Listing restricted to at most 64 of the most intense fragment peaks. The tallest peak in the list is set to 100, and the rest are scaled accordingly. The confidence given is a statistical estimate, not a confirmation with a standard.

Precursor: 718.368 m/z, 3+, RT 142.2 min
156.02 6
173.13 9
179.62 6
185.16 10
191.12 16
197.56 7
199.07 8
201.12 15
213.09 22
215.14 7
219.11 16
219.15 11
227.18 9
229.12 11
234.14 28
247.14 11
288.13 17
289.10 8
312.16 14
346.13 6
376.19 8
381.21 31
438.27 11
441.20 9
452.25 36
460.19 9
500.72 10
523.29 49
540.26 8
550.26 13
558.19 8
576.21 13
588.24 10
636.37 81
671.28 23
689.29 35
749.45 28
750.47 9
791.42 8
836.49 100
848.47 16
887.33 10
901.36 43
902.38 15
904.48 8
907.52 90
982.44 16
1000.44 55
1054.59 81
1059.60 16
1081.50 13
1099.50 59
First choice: IDAC(+57.02)QTPDVVFASILAAFSK [0.99]
Chemical formula: C97H153N23O30S
Calculated mass: 2152.0874 Da
Matched intensity: 79%
Backbone bonds with an ion: 15 of 19
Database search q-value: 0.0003
Peak assignments: 191.12: int FA-CO | 201.12: a2 | 213.09: int PD | 219.11: int FA | 219.15: int VF-CO | 227.18: int IL | 229.12: b2 | 234.14: y2 | 247.14: int VF | 289.10: int C(+57.02)Q | 312.16: int PDV | 381.21: y3 | 452.25: y4 | 460.19: b4 | 523.29: y5 | 588.24: b5 | 636.37: y6 | 671.28: b6-H2O | 689.29: b6 | 749.45: y7 | 836.49: y8 | 901.36: b8 | 907.52: y9 | 982.44: b9-H2O | 1000.44: b9 | 1054.59: y10 | 1081.50: b10-H2O | 1099.50: b10

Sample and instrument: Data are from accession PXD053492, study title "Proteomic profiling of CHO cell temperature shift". The sample originates from Cricetulus griseus. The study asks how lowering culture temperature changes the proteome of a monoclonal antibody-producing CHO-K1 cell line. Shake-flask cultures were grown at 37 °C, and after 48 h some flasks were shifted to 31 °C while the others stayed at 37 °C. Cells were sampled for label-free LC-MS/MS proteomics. Digest: trypsin. Data were collected with HCD fragmentation on Orbitrap Eclipse.